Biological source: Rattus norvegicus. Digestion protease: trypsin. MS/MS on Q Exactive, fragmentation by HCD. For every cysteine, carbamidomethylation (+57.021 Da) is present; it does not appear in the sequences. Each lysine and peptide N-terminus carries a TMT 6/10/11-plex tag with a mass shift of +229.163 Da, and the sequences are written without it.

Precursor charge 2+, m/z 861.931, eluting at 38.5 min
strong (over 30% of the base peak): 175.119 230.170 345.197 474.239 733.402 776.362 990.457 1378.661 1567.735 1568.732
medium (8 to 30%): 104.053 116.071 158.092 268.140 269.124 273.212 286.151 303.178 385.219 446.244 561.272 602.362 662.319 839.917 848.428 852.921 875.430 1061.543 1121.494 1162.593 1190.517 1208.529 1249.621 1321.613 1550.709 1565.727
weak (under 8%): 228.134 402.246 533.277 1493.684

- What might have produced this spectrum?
  * DESTNVDMSLVQR - 99%

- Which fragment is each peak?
  104.053 [Imm-M], 158.092 [y_1-NH3], 175.119 [y_1], 228.134 [int. VQ], 230.170 [intact tag], 286.151 [y_2-NH3], 303.178 [y_2], 345.197 [b_1], 385.219 [y_3-NH3], 402.246 [y_3], 446.244 [a_2], 474.239 [b_2], 533.277 [a_3], 561.272 [b_3], 602.362 [y_5], 662.319 [b_4], 733.402 [y_6], 776.362 [b_5], 848.428 [y_7], 852.921 [parent-H2O++], 875.430 [b_6], 990.457 [b_7], 1061.543 [y_9], 1121.494 [b_8], 1162.593 [y_10], 1190.517 [b_9-H2O], 1208.529 [b_9], 1249.621 [y_11], 1321.613 [b_10], 1378.661 [y_12]